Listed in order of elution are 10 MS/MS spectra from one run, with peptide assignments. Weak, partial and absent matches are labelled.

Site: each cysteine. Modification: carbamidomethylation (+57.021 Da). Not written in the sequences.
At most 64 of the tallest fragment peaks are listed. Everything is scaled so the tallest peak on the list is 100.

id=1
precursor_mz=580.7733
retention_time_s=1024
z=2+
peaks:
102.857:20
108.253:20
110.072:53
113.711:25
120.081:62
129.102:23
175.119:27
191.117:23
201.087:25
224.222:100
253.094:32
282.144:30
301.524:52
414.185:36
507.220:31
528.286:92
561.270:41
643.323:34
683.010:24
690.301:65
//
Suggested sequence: EAVAM[Oxidation]DPQQR (0.85)
Share of listed intensity explained: 26%
Cleavages seen: 4 of 9
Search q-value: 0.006
Assigned peaks: y1 at 175.119, b2 at 201.087, b3-H2O at 282.144, y4 at 528.286, y5 at 643.323

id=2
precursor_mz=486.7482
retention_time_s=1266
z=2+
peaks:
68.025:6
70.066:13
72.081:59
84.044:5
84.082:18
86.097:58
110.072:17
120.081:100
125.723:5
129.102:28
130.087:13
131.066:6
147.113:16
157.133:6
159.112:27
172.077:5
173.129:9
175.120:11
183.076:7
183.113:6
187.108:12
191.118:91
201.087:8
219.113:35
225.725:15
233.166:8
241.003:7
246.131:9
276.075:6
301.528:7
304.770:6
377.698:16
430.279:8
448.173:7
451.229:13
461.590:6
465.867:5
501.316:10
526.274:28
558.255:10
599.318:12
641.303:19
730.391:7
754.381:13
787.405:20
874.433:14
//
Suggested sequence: AFLDHNQK (0.85)
Share of listed intensity explained: 58%
Cleavages seen: 5 of 7
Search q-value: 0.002
Protein match: AAA ATPase forming ring-shaped complexes (arc, A0ABY6I318)
Taxon: Streptomyces peucetius
Assigned peaks: imm. Q-NH3 at 84.044, imm. K-NH3 at 84.082, imm. L/I at 86.097, imm. H at 110.072, imm. F at 120.081, y1-H2O at 129.102, y1-NH3 at 130.087, y1 at 147.113, a2 at 191.118, b2 at 219.113, y6++ at 377.698, y7++ at 451.229, y4 at 526.274, y5 at 641.303, y6 at 754.381

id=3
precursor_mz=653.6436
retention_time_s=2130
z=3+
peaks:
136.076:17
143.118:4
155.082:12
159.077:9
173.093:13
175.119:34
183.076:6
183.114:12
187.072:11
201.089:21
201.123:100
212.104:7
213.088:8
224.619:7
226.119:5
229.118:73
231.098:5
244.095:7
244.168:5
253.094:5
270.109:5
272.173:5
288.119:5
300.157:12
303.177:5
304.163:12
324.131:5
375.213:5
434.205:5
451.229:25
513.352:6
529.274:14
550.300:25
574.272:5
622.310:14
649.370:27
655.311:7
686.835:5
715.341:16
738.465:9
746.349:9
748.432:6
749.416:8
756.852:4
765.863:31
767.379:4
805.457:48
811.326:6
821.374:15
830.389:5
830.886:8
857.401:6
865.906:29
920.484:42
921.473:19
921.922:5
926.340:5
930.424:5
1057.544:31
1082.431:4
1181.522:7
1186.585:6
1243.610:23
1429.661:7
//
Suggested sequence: no reliable match

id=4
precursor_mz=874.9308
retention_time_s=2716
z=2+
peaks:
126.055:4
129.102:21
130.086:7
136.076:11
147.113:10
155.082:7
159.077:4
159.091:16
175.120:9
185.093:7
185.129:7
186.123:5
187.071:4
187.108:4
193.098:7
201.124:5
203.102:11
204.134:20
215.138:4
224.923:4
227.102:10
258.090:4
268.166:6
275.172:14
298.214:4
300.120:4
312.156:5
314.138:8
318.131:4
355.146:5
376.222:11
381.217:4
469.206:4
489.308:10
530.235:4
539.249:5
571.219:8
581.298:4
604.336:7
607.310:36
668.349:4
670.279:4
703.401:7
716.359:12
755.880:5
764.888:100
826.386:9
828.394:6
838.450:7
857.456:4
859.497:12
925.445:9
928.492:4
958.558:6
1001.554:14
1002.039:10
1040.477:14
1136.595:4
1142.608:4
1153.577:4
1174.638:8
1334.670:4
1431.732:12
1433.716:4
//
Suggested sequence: GYPPCSEVGVVDLTAGK (0.99)
Share of listed intensity explained: 53%
Cleavages seen: 13 of 16
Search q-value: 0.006
Assigned peaks: y1-H2O at 129.102, y1-NH3 at 130.086, imm. Y at 136.076, y1 at 147.113, y2-H2O at 186.123, y2-NH3 at 187.108, a2 at 193.098, y2 at 204.134, internal LT at 215.138, internal PC at 258.090, y3 at 275.172, internal PPC at 355.146, y4 at 376.222, y5 at 489.308, internal PPCSE at 571.219, y6 at 604.336, y7 at 703.401, y14++ at 716.359, y15-H2O++ at 755.880, y15++ at 764.888, y9 at 859.497, y10 at 958.558, y12 at 1174.638, y13 at 1334.670, y14 at 1431.732

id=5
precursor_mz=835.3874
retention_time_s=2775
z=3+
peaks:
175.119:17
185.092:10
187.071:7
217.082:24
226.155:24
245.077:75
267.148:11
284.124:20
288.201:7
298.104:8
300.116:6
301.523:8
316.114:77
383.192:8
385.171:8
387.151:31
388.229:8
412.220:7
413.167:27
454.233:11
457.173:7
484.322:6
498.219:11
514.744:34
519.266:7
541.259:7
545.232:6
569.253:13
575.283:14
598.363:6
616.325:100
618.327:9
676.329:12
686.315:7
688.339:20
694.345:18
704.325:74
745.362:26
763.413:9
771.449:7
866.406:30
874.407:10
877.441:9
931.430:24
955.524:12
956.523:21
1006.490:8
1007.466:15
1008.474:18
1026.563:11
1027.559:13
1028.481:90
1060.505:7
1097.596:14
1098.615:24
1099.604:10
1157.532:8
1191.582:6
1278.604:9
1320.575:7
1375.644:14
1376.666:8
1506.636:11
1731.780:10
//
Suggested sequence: no reliable match

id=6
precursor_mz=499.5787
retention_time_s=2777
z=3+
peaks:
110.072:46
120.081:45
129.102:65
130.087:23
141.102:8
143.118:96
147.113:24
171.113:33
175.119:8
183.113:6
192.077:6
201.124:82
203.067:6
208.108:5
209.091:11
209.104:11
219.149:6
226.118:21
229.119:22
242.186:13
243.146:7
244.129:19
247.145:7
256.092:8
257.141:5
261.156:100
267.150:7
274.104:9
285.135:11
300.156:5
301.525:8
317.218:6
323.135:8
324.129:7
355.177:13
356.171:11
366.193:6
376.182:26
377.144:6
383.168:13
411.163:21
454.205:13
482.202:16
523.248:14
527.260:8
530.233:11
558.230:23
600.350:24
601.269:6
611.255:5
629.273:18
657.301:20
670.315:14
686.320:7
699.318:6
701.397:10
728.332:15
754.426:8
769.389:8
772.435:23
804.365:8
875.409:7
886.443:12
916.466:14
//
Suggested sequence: no peptide assigned

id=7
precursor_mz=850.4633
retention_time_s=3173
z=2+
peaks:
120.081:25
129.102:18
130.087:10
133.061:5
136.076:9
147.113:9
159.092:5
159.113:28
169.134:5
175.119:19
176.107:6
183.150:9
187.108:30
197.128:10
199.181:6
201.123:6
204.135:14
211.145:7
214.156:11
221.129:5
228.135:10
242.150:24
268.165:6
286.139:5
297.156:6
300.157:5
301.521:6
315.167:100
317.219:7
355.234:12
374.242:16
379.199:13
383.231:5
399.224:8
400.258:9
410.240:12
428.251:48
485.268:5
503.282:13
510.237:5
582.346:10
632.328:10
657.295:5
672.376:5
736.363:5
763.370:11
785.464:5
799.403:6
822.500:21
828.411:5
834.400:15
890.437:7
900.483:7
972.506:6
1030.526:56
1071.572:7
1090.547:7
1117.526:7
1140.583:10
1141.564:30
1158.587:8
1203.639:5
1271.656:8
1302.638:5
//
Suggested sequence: not identified

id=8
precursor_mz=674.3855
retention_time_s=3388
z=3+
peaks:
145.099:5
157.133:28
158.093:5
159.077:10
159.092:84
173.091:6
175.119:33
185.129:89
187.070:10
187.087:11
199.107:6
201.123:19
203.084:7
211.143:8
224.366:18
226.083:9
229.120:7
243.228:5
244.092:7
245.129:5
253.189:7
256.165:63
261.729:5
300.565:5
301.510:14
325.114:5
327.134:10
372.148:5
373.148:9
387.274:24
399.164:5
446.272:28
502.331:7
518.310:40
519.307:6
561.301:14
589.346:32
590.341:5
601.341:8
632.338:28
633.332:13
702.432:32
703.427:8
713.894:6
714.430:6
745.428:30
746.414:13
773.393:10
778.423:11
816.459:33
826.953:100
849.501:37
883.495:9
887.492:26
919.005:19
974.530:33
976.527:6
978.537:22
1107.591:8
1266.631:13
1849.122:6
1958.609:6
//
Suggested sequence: LAALPEAEREQVVLDLVR (0.90)
Share of listed intensity explained: 34%
Cleavages seen: 7 of 17
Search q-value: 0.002
Assigned peaks: a2 at 157.133, y1-NH3 at 158.093, y1 at 175.119, b2 at 185.129, b3 at 256.165, y3 at 387.274, y12++ at 713.894, y13++ at 778.423, y14++ at 826.953, y15++ at 883.495, y16++ at 919.005
Likely also present: GANEEFLAPFVR, 2+, precursor 675.35. Ions: y4 at 518.310, y5 at 589.346, y6 at 702.432, y7 at 849.501, y8 at 978.537

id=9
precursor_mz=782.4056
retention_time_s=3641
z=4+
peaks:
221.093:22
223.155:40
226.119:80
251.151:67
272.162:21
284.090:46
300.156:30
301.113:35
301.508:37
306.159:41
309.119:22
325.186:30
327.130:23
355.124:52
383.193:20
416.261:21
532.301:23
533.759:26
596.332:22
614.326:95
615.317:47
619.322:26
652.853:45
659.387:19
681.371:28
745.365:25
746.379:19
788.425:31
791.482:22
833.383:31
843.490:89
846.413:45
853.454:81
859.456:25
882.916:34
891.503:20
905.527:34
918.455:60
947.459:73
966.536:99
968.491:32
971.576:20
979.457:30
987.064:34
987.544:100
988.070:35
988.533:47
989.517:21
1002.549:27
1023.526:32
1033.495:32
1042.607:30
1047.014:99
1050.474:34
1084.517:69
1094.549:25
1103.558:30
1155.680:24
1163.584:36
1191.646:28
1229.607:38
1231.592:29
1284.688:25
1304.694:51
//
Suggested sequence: no reliable match

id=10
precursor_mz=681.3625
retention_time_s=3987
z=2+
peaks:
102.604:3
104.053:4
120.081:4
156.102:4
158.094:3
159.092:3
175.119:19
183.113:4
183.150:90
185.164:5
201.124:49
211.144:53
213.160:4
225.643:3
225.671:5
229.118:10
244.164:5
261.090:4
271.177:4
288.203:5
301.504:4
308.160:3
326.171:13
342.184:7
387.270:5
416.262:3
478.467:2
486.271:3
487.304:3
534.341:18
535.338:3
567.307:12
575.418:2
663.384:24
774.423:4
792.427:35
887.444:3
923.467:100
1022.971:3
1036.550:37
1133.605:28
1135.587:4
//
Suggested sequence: not identified

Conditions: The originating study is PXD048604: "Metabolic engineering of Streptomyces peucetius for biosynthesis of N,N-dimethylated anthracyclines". In terms of species, the sample is from Streptomyces peucetius subsp. caesius. The peptides result from digestion with trypsin. The spectra come from Q Exactive HF, and fragmentation was by HCD.